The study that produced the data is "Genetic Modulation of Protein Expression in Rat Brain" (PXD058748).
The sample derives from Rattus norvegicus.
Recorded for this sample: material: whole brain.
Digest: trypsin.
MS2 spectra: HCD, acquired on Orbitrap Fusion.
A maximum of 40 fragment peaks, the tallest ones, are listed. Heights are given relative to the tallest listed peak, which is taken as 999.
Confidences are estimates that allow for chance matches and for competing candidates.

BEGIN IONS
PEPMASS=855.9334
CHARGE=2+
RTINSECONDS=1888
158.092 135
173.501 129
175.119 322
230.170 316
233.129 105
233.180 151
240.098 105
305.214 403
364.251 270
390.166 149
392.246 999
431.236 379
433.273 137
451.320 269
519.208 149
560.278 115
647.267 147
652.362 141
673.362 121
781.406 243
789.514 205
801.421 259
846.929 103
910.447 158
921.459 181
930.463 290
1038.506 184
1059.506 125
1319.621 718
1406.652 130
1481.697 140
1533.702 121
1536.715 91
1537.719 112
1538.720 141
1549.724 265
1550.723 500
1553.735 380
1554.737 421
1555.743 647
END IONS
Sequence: [TMTpro]-SPYEEQLEQQR
Probability: 0.99
Other contenders: none close
Mods: a TMTpro tag on the N-terminus; Chemical formula: C67[13C]7H116N18[15N]2O26; Calculated mass: 1709.8545 Da; Explained intensity: 54%
Peak annotations:
- y(1), 175.119
- y(3), 431.236
- y(4), 560.278
- y(5), 673.362
- y(6), 801.421
- y(7), 930.463
- y(8), 1059.506
- y(10), 1319.621
- b(1), 392.246
- b(3), 652.362
- b(4), 781.406
- b(5), 910.447
- b(6), 1038.506
- y(1)-NH3, 158.092
- a(1), 364.251
- precursor-H2O²⁺, 846.929
- internal PYE, 390.166
- internal PYEE, 519.208
- internal PYEEQ, 647.267
- intact tag, 305.214